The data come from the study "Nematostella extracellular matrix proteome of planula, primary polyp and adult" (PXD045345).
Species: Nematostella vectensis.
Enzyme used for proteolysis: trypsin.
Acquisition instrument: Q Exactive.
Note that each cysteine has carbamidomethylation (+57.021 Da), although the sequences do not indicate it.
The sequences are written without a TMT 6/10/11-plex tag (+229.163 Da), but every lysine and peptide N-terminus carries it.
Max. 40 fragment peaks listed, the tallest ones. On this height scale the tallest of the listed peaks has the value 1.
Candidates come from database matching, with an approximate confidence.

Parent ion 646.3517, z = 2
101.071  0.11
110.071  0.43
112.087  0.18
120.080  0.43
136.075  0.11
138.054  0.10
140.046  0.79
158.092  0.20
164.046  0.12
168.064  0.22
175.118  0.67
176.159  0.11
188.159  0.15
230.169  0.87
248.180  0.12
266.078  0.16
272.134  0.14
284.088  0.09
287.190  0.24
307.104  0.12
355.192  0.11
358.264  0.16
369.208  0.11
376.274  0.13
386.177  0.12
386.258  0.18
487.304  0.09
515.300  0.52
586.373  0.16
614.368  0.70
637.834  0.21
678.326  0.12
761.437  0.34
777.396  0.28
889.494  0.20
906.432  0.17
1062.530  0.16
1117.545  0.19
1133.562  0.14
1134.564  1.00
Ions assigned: y1 (175.118); y5 (678.326); y6 (777.396); y7 (906.432); b1 (287.190); b2 (386.258); b3 (515.300); b4 (614.368); b5 (761.437); b6 (889.494); y1-NH3 (158.092); y2-NH3 (272.134); y3-NH3 (386.177); a2 (358.264); a3 (487.304); a4 (586.373); precursor-NH3 2+ (637.834); immonium Q (101.071); immonium R-NH3 (112.087); immonium F (120.080); cleaved tag (230.169)
Assignment: GVEVFQNNR - 0.99
Formula: C53[13C]4H91N16[15N]O17
Bonds covered: 7 of 8
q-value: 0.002
From protein: FERM domain-containing protein (NEMVEDRAFT_v1g176215, A7T1E3)
Order not fixed by the main ion series: none